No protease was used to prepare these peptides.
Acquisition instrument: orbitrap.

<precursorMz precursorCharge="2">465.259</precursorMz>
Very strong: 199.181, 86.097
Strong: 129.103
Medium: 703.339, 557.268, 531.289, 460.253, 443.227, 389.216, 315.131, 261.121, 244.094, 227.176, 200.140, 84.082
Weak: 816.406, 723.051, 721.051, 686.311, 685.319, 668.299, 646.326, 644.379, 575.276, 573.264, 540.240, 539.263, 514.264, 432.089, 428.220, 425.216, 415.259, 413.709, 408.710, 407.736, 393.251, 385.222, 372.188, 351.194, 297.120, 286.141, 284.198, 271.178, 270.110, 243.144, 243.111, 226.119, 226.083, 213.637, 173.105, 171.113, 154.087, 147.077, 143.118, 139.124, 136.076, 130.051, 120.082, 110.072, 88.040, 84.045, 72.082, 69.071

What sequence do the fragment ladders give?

Charge 2+ and m/z 465.259 put the neutral mass of the precursor at 928.503 Da.

Reading from the C-terminal end, the y series starts at water plus a proton (19.018):
y1 147.077: +128.059 = Q
y2 261.121: +114.044 = N
y3 389.216: +128.095 = K
y4 460.253: +71.037 = A
y5 531.289: +71.036 = A
y7 703.339: +172.050 = a mass that would fit D + G
Intact peptide (MH+) less the final y ion: 226.17 = a mass that would fit L/I + L/I

b ladder, starting at 1.007 for a proton, read from the N-terminus:
b2 227.176: +226.169 = a mass that would fit L/I + L/I
b3 284.198: +57.022 = G

Joining the ladders at b 284.198 and y 531.289: 115.03 = D

What the steps support is [gap 226.169]GDAAKNQ; they leave the rest open.

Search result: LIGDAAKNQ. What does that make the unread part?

226.169: LI, 226.168 by calculation
The peptide's calculated mass is 928.498 Da.

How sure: very high
Fragment assignments: 147.08 y1 | 261.12 y2 | 389.22 y3 | 460.25 y4 | 531.29 y5 | 703.34 y7 | 227.18 b2 | 284.20 b3 | 130.05 y1-17 | 243.11 y2-18 | 244.09 y2-17 | 372.19 y3-17 | 443.23 y4-17 | 514.26 y5-17 | 686.31 y7-17 | 199.18 a2 | 143.12 int(IG-28) | 171.11 int(IG) | 200.14 int(AK) | 243.14 int(KN) | 271.18 int(AAK) | 286.14 int(IGD) | 315.13 int(GDAA) | 385.22 int(AAKN) | 84.05 Q-17 immonium | 84.08 K-17 immonium | 86.10 L/I immonium | 88.04 D immonium